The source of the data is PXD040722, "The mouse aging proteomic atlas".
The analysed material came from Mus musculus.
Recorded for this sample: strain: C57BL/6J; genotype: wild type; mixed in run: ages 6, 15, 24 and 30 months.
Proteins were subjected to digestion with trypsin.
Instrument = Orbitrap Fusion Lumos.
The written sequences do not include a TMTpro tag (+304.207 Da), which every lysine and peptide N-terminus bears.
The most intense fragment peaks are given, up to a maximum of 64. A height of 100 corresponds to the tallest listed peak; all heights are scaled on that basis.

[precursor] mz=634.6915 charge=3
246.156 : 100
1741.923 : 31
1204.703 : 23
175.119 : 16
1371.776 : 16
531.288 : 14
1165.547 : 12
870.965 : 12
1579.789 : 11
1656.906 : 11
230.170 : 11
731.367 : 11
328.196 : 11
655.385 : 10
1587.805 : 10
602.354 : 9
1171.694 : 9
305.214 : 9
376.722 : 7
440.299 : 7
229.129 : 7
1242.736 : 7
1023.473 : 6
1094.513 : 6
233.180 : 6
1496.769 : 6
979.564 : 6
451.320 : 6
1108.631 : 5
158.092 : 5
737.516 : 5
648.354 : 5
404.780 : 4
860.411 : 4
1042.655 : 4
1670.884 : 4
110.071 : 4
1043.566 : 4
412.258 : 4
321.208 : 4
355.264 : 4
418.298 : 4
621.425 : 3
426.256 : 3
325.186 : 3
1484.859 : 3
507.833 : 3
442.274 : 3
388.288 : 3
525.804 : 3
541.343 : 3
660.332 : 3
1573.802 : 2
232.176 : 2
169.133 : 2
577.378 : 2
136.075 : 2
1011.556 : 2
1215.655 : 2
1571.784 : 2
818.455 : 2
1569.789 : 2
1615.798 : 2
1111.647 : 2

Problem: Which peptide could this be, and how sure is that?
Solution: KAAYEAELGDAR - high

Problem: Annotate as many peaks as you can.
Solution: 175.12 is y1 +R, 246.16 is y2 +A, 531.29 is y5 +LGD, 660.33 is y6 +E, 731.37 is y7 +A, 860.41 is y8 +E, 1023.47 is y9 +Y, 1094.51 is y10 +A, 1165.55 is y11 +A, 737.52 is b1 +K, 404.78 is b2(2+) +A, 440.30 is b3(2+) +A, 1042.66 is b4 +Y, 1171.69 is b5 +E, 1242.74 is b6 +A, 1371.78 is b7 +E, 1484.86 is b8 +L, 1656.91 is b10 +GD, 158.09 is y1-NH3, 229.13 is y2-NH3, 136.08 is Y immonium, 305.21 is whole tag